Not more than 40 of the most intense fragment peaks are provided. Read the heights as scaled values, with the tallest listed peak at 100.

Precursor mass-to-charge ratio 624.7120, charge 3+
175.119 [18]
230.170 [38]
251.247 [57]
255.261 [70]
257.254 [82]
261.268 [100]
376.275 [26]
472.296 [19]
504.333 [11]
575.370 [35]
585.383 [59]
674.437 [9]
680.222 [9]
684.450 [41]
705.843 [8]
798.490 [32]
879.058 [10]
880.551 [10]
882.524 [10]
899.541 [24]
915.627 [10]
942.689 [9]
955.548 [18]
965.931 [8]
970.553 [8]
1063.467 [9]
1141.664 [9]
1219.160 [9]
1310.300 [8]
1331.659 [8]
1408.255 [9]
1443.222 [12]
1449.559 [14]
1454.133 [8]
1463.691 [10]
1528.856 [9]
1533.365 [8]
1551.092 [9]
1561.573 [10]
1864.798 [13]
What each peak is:
  230.17 tag ion
  376.28 y1
  472.30 b2
  504.33 y2
  575.37 y3
  585.38 b3
  674.44 y4
  684.45 b4
  798.49 b5
  899.54 b6
First choice: [TMT6plex]-ELIVNTPTTVAQK[TMT6plex], probability 0.99
Modified residues: a TMT 6/10/11-plex tag on the N-terminus and a TMT 6/10/11-plex tag on K13
Precursor mass error: +0.4 ppm
Explained intensity: 34%
Cleavages seen: 9 of 12
Species: Mytilus galloprovincialis
Measured neutral mass: 1871.114 Da
Order taken from the database: E1-L2, P7-T9

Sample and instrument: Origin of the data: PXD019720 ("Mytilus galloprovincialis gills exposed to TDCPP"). The sample analysed here came from Mytilus galloprovincialis. The sample: run type: fraction series; material: gills; mixed conditions: control, solvent control (acetone) and TDCPP 10 µg/L at 7 and 28 days; extract: high pH reversed-phase peptide fraction; fraction: fraction 5. Enzyme: trypsin. The instrument was LTQ Orbitrap Elite.